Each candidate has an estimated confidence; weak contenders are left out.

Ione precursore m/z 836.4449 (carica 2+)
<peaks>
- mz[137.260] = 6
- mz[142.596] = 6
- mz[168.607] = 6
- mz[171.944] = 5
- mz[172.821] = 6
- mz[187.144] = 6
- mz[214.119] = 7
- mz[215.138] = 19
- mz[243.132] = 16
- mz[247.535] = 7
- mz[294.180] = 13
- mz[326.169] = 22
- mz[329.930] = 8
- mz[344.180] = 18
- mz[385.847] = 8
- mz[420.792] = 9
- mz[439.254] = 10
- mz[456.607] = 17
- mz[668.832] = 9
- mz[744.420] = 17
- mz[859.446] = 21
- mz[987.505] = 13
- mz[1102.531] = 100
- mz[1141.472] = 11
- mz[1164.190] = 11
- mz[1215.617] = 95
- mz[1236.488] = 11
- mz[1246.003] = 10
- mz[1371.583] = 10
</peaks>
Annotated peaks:
y9: 1102.531
y10: 1215.617
b3-H2O: 326.169
y7: 859.446
a2: 215.138
b3: 344.180
y6: 744.420
b2: 243.132
y8: 987.505
b4-H2O: 439.254
Candidates, best first:
  LETILDQDIEDVLR (0.99)
Molecular formula: C72H122N18O27; Monoisotopic mass: 1670.8727 Da; Mass error: +1.5 ppm; Intensity explained: 67%; Bond coverage: 7 of 13; Residues the ladder does not order: L1-E2, I9-R14

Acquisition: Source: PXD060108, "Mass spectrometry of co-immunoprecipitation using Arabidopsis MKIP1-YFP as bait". Sampled organism(s): Arabidopsis thaliana. Sample conditions: strain: Col-0; extract: anti-YFP co-immunoprecipitate. Protease for the digest: trypsin. Spectrometer: Q Exactive. The peak lists were processed by MaxQuant, which moves fragments of known charge to their 1+ m/z.